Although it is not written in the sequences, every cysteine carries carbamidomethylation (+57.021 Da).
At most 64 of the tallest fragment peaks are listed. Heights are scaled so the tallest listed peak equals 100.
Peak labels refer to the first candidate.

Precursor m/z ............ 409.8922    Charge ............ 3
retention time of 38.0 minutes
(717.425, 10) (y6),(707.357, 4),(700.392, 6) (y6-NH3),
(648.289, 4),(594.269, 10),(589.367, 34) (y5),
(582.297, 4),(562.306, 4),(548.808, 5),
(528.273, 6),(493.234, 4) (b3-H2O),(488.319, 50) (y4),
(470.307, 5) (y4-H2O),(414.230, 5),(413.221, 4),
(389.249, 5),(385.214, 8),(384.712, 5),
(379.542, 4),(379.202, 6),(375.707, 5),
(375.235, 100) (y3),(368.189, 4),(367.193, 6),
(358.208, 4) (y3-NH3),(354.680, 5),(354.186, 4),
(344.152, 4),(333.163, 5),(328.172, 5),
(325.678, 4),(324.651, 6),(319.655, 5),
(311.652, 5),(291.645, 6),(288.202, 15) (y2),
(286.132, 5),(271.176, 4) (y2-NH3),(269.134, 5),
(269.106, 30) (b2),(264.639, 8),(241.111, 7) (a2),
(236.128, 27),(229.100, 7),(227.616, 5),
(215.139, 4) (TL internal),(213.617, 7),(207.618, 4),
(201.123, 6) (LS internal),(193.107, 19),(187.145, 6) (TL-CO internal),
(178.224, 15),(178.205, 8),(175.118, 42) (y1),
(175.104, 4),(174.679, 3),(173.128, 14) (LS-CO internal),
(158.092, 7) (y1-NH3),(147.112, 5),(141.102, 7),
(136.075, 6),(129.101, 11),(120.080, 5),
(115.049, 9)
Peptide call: HMK[GG]QTLSLR
Estimated probability: 99%
Runners-up: n/a
PTMs: a diglycine remnant of ubiquitin on K3
Formula: C51H90N18O15S
Theoretical neutral mass: 1226.6554 Da
Backbone bonds with an ion: 7 of 8
Protein match: Palmitoyltransferase ZDHHC13 (ZDHHC13, Q8IUH4)
Observed mass: 1226.655 Da
Order not fixed by the main ion series: H1-M2

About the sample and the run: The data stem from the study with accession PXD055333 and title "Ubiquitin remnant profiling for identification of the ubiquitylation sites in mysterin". Organism(s): Homo sapiens. Sample details: strain: HEK293T; material: cells; genotype: mysterin ATPase mutant (K2426A/K2775A) overexpression; extract: K-ε-GG ubiquitin remnant peptide enrichment. Proteolytic enzyme: trypsin. MS2 spectra: HCD, acquired on Orbitrap Fusion Lumos.